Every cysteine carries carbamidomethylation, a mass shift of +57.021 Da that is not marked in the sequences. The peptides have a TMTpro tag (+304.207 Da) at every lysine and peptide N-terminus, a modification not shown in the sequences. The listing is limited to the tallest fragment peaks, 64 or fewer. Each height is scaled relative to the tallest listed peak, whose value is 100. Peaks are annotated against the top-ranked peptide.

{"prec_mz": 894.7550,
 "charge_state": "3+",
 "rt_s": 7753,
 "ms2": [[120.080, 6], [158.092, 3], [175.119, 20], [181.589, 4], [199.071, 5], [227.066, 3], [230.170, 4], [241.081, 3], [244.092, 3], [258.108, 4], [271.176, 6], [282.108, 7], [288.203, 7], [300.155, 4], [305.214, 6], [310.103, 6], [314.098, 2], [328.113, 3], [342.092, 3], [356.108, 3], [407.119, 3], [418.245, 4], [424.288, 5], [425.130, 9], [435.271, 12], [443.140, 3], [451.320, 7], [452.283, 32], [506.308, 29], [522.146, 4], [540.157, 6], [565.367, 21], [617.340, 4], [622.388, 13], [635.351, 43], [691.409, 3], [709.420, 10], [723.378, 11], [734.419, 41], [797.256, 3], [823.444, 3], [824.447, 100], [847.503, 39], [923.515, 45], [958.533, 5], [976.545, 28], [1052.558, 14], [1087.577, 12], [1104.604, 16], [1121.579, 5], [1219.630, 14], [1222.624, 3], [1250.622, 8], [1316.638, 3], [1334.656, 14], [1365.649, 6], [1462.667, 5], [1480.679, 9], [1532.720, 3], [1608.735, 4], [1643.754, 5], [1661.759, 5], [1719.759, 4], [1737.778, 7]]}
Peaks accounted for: [(120.080, "imm F"), (158.092, "y1-NH3"), (175.119, "y1"), (244.092, "int(DQ)"), (258.108, "int(QE)"), (271.176, "y2-NH3"), (288.203, "y2"), (300.155, "int(VEA)"), (305.214, "intact tag"), (418.245, "y3-NH3"), (424.288, "a1"), (435.271, "y3"), (452.283, "b1"), (506.308, "y4"), (565.367, "b2"), (617.340, "y5-H2O"), (622.388, "b3"), (635.351, "y5"), (691.409, "b4-H2O"), (709.420, "b4"), (734.419, "y6"), (824.447, "b5"), (847.503, "y7"), (923.515, "b6"), (958.533, "y8-H2O"), (976.545, "y8"), (1052.558, "b7"), (1087.577, "y9-NH3"), (1104.604, "y9"), (1121.579, "b8-H3PO4"), (1219.630, "y10"), (1250.622, "b9-H3PO4"), (1316.638, "y11-H2O"), (1334.656, "y11"), (1365.649, "b10-H3PO4"), (1480.679, "b11-H3PO4"), (1532.720, "y13-H3PO4"), (1608.735, "b12-H3PO4"), (1661.759, "y14-H3PO4"), (1737.778, "b13-H3PO4")]
Sequence: FLGSDVES(ph)EDDQELVEAFLR - 99%
Precursor error: -0.1 ppm | Intensity explained: 85% | Protein: Coiled-coil domain-containing protein 8 homolog (Ccdc8, D3YZV8) | Position in protein: 139-158 | Residues the ladder does not order: S8-E9

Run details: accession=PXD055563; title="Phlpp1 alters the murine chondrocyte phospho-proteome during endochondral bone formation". The biological source of the sample is Mus musculus. Sample conditions: material: chondrocytes; extract: phosphopeptide enriched (Fe-NTA); fraction: 05. The sample was digested using trypsin. Analysis was carried out on Orbitrap Fusion Lumos.